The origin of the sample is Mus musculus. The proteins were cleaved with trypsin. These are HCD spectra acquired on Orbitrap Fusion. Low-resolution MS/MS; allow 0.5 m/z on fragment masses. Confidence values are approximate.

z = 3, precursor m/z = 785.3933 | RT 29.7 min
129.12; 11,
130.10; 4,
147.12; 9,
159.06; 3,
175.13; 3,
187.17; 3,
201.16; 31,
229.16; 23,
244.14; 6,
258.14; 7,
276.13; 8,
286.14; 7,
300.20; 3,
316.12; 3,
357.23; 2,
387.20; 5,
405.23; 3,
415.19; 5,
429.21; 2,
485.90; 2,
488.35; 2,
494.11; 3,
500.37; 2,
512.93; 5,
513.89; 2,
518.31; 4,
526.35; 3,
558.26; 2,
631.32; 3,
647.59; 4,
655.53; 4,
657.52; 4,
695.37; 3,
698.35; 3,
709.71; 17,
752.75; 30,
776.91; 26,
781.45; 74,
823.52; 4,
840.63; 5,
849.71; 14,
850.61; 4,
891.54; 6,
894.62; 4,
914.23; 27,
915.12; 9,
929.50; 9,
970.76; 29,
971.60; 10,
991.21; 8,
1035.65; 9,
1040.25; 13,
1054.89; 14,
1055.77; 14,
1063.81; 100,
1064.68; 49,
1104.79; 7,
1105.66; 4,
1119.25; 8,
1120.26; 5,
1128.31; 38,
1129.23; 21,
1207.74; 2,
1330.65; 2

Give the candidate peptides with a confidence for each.
VEGELEEMERKHQQLLEEK
P(correct): 99%
Close rivals: n/a

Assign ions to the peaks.
1063.81 y17²⁺, 1128.31 y18²⁺, 201.16 a2, 752.75 y18³⁺, 970.76 y15²⁺, 914.23 y14²⁺, 229.16 b2, 709.71 y17³⁺, 1054.89 y17-H2O²⁺ or y17-NH3²⁺, 849.71 y13²⁺, 1040.25 b17²⁺, 129.12 y1-H2O, 147.12 y1, 276.13 y2, 1119.25 y18-H2O²⁺, 286.14 b3, 1104.79 b18²⁺, 512.93 y8²⁺, 415.19 b4, 518.31 y4, 405.23 y3, 631.32 y5, 1330.65 b11

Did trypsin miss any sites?
Yes, 2: after R10 and K11.

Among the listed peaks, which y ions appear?
y1, y2, y3, y4, y5, y8, y13, y14, y15, y17 and y18.

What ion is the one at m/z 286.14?
The peak at m/z 286.14 is b3: the first 3 residues (VEG), charge 1+.